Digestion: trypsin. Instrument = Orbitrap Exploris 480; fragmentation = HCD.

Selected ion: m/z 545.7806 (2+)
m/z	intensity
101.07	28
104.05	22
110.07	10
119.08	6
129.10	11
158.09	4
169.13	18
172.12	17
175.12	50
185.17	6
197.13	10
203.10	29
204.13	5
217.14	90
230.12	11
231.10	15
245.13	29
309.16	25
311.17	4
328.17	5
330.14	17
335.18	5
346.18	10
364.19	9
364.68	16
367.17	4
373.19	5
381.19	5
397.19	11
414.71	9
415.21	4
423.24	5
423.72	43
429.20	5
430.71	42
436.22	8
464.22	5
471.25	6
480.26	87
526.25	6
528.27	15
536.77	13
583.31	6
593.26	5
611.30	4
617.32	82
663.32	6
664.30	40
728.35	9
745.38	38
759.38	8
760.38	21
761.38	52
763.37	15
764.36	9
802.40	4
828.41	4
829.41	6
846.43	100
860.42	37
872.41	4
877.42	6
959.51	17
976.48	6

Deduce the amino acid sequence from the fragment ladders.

Precursor m/z 545.7806 at 2+ works out to 1089.547 Da neutral mass.

Starting from water plus a proton (19.018), the y series reads from the C-terminus:
y1 175.12: +156.10 = R
y3 423.24: +248.12 = a gap, perhaps F + T
y4 480.26: +57.02 = G
y5 617.32: +137.06 = H
y6 745.38: +128.06 = Q
y7 846.43: +101.05 = T
y8 959.51: +113.08 = L/I
What is left from the last y ion to MH+: 131.04 = M

The b series goes from the N-terminus, and its starting value is a proton (1.007):
b2 245.13: +244.12 = a gap, perhaps F + P, or L/I + M
b3 346.18: +101.05 = T
b5 611.30: +265.12 = a gap, perhaps H + Q

Reading, N- to C-terminus: MLTQHG[248.12 Da]R (unresolved stretches are given as masses). L is written for L/I.

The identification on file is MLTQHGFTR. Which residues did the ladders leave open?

The gap of 248.12 is FT, calculated 248.116.
The peptide's calculated mass is 1089.539 Da.

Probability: 99%
Matched peaks: Q immonium = 101.07 | M immonium = 104.05 | H immonium = 110.07 | y1-NH3 = 158.09 | y1 = 175.12 | a2 = 217.14 | int. TQ = 230.12 | b2 = 245.13 | y5 2+ = 309.16 | b3-H2O = 328.17 | b3 = 346.18 | y6-H2O 2+ = 364.19 | y6-NH3 2+ = 364.68 | int. TQH = 367.17 | y6 2+ = 373.19 | y7-H2O 2+ = 414.71 | y7-NH3 2+ = 415.21 | y3 = 423.24 | y7 2+ = 423.72 | y8-H2O 2+ = 471.25 | y4 = 480.26 | precursor-H2O 2+ = 536.77 | a5 = 583.31 | b5 = 611.30 | y5 = 617.32 | y6-NH3 = 728.35 | y6 = 745.38 | y7-H2O = 828.41 | y7 = 846.43 | y8 = 959.51